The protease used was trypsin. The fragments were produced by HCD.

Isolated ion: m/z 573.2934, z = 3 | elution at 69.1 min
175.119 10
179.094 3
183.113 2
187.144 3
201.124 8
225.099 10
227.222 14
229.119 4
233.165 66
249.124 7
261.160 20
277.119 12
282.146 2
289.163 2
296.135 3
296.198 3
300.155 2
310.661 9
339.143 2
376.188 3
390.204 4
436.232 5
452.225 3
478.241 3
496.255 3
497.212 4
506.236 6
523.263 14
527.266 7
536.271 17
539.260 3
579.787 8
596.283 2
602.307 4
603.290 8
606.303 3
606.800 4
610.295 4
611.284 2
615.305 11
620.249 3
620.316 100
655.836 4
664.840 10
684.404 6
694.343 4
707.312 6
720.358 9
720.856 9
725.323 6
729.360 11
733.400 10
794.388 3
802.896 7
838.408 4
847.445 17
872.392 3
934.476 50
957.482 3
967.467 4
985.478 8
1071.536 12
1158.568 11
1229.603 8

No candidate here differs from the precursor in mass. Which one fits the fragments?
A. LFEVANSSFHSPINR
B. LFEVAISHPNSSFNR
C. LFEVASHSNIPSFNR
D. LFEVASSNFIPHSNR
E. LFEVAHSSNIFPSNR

C - LFEVASHSNIPSFNR.

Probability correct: 99%
Fragment assignments:
* 175.119 = y1
* 289.163 = y2
* 436.232 = y3
* 523.263 = y4
* 620.316 = y5
* 310.661 = y5²⁺
* 733.400 = y6
* 847.445 = y7
* 934.476 = y8
* 1071.536 = y9
* 536.271 = y9²⁺
* 1158.568 = y10
* 579.787 = y10²⁺
* 1229.603 = y11
* 615.305 = y11²⁺
* 664.840 = y12²⁺
* 729.360 = y13²⁺
* 802.896 = y14²⁺
* 261.160 = b2
* 390.204 = b3
* 985.478 = b9
* 506.236 = y4-NH3
* 602.307 = y5-H2O
* 603.290 = y5-NH3
* 527.266 = y9-H2O²⁺
* 606.303 = y11-H2O²⁺
* 655.836 = y12-H2O²⁺
* 720.358 = y13-H2O²⁺
* 794.388 = y14-NH3²⁺
* 967.467 = b9-H2O
* 233.165 = a2
* 957.482 = a9
* 201.124 = EV-CO internal
* 225.099 = SH internal
* 229.119 = EV internal
* 249.124 = FE-CO internal
* 277.119 = FE internal
* 282.146 = EVA-H2O internal
* 296.135 = ASH internal
* 300.155 = EVA internal
* 339.143 = HSN internal
* 376.188 = FEV internal
* 452.225 = HSNI internal
* 606.800 = y11-H2O²⁺ isotope
* 720.856 = y13-H2O²⁺ isotope